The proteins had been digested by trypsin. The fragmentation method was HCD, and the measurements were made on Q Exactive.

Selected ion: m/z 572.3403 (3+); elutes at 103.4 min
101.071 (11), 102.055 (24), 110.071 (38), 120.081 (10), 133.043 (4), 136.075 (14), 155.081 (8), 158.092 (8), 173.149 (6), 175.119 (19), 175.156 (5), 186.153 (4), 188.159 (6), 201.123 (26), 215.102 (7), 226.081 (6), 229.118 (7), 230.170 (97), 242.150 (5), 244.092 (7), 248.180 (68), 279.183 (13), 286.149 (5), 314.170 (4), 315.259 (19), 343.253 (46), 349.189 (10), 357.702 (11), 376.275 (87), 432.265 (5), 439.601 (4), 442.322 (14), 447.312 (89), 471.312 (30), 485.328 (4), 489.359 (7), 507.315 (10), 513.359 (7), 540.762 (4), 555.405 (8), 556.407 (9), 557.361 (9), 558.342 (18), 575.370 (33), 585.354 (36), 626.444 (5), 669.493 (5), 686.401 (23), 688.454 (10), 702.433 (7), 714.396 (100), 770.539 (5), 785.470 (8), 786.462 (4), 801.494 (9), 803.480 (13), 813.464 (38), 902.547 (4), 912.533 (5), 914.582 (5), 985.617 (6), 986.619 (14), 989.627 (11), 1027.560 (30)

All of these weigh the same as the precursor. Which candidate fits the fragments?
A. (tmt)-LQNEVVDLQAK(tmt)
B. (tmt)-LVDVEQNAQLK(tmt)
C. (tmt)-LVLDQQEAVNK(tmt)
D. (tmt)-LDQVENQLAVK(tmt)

A = (tmt)-LQNEVVDLQAK(tmt). b and y ions matched to peaks: 13 for A, 7 for B, 4 for C and 2 for D.

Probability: 99%
Labelled peaks:
mz,ion
101.07,Q immonium
102.06,E immonium
201.12,internal EV-CO
215.10,internal VD
226.08,internal NE-H2O
229.12,internal EV
230.17,cleaved tag
242.15,internal LQ
244.09,internal NE
314.17,internal VVD
315.26,a1
343.25,b1
376.28,y1
447.31,y2
471.31,b2
557.36,a3
558.34,y3-NH3
575.37,y3
585.35,b3
686.40,a4
688.45,y4
714.40,b4
785.47,y5-H2O
803.48,y5
813.46,b5
902.55,y6
912.53,b6
1027.56,b7